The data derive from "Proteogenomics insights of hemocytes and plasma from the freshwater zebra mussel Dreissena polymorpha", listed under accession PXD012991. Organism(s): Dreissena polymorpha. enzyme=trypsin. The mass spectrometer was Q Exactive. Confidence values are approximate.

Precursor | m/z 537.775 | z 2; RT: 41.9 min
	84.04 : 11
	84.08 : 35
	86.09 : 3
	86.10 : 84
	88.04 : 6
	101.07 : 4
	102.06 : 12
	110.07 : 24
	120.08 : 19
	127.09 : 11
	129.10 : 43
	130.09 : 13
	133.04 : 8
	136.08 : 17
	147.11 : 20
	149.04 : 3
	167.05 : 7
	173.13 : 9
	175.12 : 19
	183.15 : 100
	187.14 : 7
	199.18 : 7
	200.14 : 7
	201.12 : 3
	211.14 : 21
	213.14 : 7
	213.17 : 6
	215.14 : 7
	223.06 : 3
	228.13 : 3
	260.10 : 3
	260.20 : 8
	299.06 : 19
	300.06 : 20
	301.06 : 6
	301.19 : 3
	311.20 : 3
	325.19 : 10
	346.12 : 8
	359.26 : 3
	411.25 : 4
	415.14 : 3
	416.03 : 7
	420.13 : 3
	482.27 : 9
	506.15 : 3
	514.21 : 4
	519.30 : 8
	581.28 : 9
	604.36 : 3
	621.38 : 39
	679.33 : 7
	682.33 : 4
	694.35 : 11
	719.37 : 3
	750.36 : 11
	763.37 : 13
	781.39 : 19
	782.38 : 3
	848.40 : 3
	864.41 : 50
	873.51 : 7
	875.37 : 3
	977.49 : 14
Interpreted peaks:
84.08  immonium K-NH3
86.10  immonium L/I
129.10  y1-H2O
130.09  y1-NH3
133.04  immonium C(cam)
147.11  y1
183.15  a2
200.14  int(IN-CO)
211.14  b2
228.13  int(IN)
260.10  int(C[Carbamidomethyl]V)
260.20  y2
325.19  b3
346.12  int(NAC[Carbamidomethyl])
359.26  y3
506.15  int(NAC[Carbamidomethyl]C[Carbamidomethyl])
519.30  y4
679.33  y5
750.36  y6
864.41  y7
977.49  y8
Ranking:
  PINAC[Carbamidomethyl]C[Carbamidomethyl]VLK (prob. 99%)
Modifications: carbamidomethylation on C5 and carbamidomethylation on C6
Molecular formula: C45H79N13O13S2
Calculated monoisotopic mass: 1073.5362 Da
Explained intensity: 54%
Backbone bonds with an ion: 8 of 8
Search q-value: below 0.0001
Neutral mass: 1073.535 Da